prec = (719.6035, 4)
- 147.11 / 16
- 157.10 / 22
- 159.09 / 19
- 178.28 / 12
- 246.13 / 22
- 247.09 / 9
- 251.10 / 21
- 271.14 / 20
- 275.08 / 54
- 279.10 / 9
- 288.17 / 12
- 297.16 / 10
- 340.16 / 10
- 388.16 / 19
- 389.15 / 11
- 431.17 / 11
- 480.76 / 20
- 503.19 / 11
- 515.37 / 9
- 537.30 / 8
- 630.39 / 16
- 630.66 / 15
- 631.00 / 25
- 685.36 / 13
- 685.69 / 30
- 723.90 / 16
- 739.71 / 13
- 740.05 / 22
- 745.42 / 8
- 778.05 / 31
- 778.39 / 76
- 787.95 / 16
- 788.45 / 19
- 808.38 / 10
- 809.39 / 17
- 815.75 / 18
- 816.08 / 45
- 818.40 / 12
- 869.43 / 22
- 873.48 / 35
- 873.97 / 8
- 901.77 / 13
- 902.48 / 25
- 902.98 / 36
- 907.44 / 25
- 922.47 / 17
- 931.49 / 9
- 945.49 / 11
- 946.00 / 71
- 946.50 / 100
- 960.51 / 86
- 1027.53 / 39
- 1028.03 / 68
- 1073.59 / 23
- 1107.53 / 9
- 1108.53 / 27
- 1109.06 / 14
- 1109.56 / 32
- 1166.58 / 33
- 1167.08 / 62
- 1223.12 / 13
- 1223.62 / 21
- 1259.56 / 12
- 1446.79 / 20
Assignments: {"y18^2 M+1": 946.50, "y9": 960.51, "y21^3 M+1": 778.39, "y18^2": 946.00, "y19^2 M+1": 1028.03, "y21^2 M+1": 1167.08, "NC(+57.02) internal": 275.08, "y22^3 M+1": 816.08, "y19^2": 1027.53, "y17^2 M+1": 902.98, "y8": 873.48, "y21^2": 1166.58, "y20^2 M+1": 1109.56, "y21^3": 778.05, "y17^2": 902.48, "y18^3": 631.00, "y10": 1073.59, "y20^3 M+1": 740.05, "b2": 157.10, "YS internal": 251.10, "y22^2 M+1": 1223.62, "y9^2": 480.76, "y13": 1446.79, "b3": 271.14, "y14^2 M+1": 788.45, "NC(+57.02)I internal": 388.16, "y22^3": 815.75, "y13^2": 723.90, "y5": 630.39, "y1": 147.11, "y14^2": 787.95, "y20^2": 1109.06, "y20^3": 739.71, "y22^2": 1223.12, "y19^3": 685.36, "NC(+57.02)ID internal": 503.19, "C(+57.02)ID internal": 389.15, "b4": 431.17, "y4": 515.37, "NC(+57.02)-CO internal": 247.09, "DY internal": 279.10, "y10^2": 537.30, "y6": 745.42, "y16^2": 873.97}
Match: GVNC(+57.02)IDYYSGGDKPYLISGADDRLVK [99%]
Modifications: carbamidomethylation on C4
Molecular formula: C126H195N33O42S
Monoisotopic mass: 2874.3858 Da
Precursor error: -0.3 ppm
Bond coverage: 18 of 25
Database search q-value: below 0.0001
Measured neutral mass: 2874.385 Da

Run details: The study covers Homo sapiens and Mus musculus. Conditions of this sample: genotype: JMJD5 catalytically dead mutant. Proteolysis was carried out with trypsin. MS/MS on Orbitrap Fusion Lumos, fragmentation by HCD.